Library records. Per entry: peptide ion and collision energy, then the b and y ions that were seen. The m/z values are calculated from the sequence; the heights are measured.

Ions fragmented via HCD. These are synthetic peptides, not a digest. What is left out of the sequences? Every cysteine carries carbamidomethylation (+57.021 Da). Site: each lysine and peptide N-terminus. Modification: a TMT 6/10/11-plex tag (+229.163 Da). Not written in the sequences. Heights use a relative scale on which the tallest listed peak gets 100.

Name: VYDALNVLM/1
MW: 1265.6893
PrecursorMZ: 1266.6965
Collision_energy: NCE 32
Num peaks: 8
329.239 18 b1
492.302 10 b2
607.329 76 b3
678.366 52 b4
791.450 48 b5
905.493 100 b6
1004.561 62 b7
1117.646 25 b8

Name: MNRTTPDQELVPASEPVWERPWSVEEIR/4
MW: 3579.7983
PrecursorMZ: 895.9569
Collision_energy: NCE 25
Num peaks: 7
523.269 67 b7++
757.895 100 b11++
841.940 33 b13++
885.456 33 b14++
949.978 33 b15++
950.480 33 b22+++
1034.018 100 y17++

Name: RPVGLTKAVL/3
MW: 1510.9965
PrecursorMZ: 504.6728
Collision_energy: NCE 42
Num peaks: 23
132.102 44 y1
193.639 40 b1++
231.170 58 y2
291.700 9 b3++
320.211 64 b4++
376.753 22 b5++
386.271 100 b1
427.276 49 b6++
437.302 4 y6++
483.324 7 b2
515.347 9 y8++
563.873 73 y9++
582.393 11 b3
605.905 71 b7++
639.414 24 b4
641.424 76 b8++
659.465 40 y4
690.958 4 b9++
752.498 18 b5
760.513 40 y5
853.546 36 b6
930.619 18 y7
1126.740 18 y9

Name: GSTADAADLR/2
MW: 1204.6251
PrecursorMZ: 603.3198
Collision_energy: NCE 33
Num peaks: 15
175.119 30 y1
287.192 2 b1
288.203 100 y2
374.224 6 b2
475.271 7 b3
545.304 46 y5
546.308 12 b4
660.331 5 y6
661.335 57 b5
731.368 5 y7
732.373 17 b6
803.410 9 b7
832.416 5 y8
918.437 87 b8
919.448 24 y9

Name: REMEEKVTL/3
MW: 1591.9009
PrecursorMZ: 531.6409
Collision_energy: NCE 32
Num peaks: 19
132.102 30 y1
193.639 16 b1++
233.150 100 y2
258.161 40 b2++
323.681 11 b3++
332.218 5 y3
386.271 7 b1
388.202 49 b4++
452.723 36 b5++
604.326 14 y8++
631.352 45 b6++
646.354 9 b3
680.887 31 b7++
689.476 23 y4
731.410 8 b8++
818.518 20 y5
904.440 11 b5
947.561 9 y6
1078.602 7 y7

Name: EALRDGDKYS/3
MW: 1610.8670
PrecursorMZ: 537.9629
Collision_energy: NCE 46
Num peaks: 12
106.050 2 y1
269.113 5 y2
350.221 6 b4++
359.213 58 b1
407.735 10 b5++
430.250 100 b2
493.759 61 b7++
543.334 42 b3
626.371 31 y3
798.419 19 y5
913.446 16 y6
986.510 24 b7

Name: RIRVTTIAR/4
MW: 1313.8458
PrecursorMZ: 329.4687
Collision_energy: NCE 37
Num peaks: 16
175.119 87 y1
193.639 13 b1++
219.157 9 b3+++
246.156 100 y2
250.181 2 b2++
328.232 3 b3++
359.240 41 y3
386.271 5 b1
408.756 2 y7++
428.290 4 b5++
460.288 21 y4
465.298 11 y8++
478.814 3 b6++
499.355 10 b2
561.336 13 y5
660.404 5 y6

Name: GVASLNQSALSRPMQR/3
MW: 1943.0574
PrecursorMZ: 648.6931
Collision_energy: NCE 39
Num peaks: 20
175.119 80 y1
287.192 20 b1
303.178 7 y2
457.297 40 b3
531.271 57 y4
544.329 100 b4
644.333 7 y11++
657.413 53 b5
707.404 17 b12++
744.391 7 y13++
771.456 43 b6
779.910 23 y14++
821.451 10 b14++
829.444 7 y15++
885.480 27 b15++
887.488 7 y7
899.515 10 b7
958.525 7 y8
986.547 7 b8
1057.584 7 b9

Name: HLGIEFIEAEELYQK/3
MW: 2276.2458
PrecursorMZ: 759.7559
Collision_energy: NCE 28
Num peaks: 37
252.671 2 y2++
269.171 3 b3++
325.713 6 b4++
334.202 4 y3++
367.229 9 b1
376.276 63 y1
390.234 62 b5++
455.266 1 y5++
463.768 99 b6++
480.313 10 b2
504.334 73 y2
520.311 27 b7++
537.335 13 b3
584.832 69 b8++
620.350 41 b9++
650.419 17 b4
667.398 100 y3
676.369 1 y9++
684.872 30 b10++
749.393 30 b11++
749.903 24 y10++
779.461 43 b5
780.482 47 y4
805.935 3 b12++
909.524 21 y5
926.530 49 b6
1038.567 17 y6
1039.614 32 b7
1109.604 9 y7
1168.656 20 b8
1238.647 9 y8
1239.693 12 b9
1351.731 1 y9
1368.736 6 b10
1497.779 6 b11
1498.799 5 y10
1610.863 2 b12

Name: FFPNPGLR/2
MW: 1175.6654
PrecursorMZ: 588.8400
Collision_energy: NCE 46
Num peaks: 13
175.119 77 y1
288.203 6 y2
345.224 3 y3
377.239 99 b1
442.277 41 y4
524.307 100 b2
556.320 5 y5
621.360 5 b3
653.373 28 y6
735.403 44 b4
800.441 11 y7
832.456 1 b5
889.477 4 b6

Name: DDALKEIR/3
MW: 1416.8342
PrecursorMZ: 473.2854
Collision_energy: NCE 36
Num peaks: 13
175.119 34 y1
288.203 68 y2
345.197 9 b1
417.246 2 y3
444.297 2 y5++
460.224 28 b2
479.816 36 y6++
501.305 37 b5++
531.261 15 b3
537.329 16 y7++
565.827 100 b6++
622.369 19 b7++
644.345 6 b4